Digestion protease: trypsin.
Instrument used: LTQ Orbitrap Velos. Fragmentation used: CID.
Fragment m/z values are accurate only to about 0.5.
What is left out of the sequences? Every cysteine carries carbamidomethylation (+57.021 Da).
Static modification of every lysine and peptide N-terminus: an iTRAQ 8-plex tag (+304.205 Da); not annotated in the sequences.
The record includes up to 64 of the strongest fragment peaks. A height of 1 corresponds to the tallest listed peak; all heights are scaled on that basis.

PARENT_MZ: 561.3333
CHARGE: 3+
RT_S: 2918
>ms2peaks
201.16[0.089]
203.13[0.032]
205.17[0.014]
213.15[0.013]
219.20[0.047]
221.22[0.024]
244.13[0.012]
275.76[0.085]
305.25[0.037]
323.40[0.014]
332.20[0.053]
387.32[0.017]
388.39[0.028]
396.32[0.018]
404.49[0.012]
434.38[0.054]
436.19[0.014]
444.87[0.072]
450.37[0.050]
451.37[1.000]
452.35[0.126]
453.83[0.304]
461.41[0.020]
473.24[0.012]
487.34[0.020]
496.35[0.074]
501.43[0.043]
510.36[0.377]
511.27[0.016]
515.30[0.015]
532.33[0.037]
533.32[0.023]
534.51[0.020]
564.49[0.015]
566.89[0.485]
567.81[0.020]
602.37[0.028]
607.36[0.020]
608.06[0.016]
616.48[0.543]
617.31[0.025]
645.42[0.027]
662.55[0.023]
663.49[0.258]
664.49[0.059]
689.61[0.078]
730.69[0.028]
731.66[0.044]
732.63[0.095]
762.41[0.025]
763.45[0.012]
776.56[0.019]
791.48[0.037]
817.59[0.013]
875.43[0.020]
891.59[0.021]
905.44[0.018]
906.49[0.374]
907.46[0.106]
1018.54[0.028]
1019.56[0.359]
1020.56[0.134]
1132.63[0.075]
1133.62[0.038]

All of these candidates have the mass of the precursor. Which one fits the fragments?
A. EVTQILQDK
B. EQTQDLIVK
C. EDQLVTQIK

Candidate B.

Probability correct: 0.99
Explained peaks: 275.76 -> y2²⁺, 444.87 -> b5-H2O²⁺, 451.37 -> y1, 452.35 -> y1 isotope, 453.83 -> b5²⁺, 510.36 -> y6²⁺ or b6²⁺, 532.33 -> y2-H2O, 566.89 -> b7²⁺, 607.36 -> b8-H2O²⁺, 616.48 -> b8²⁺, 663.49 -> y3, 664.49 -> y3 isotope, 776.56 -> y4, 791.48 -> b4, 891.59 -> y5, 906.49 -> b5, 907.46 -> b5 isotope, 1019.56 -> b6, 1020.56 -> b6 isotope, 1132.63 -> b7, 1133.62 -> b7 isotope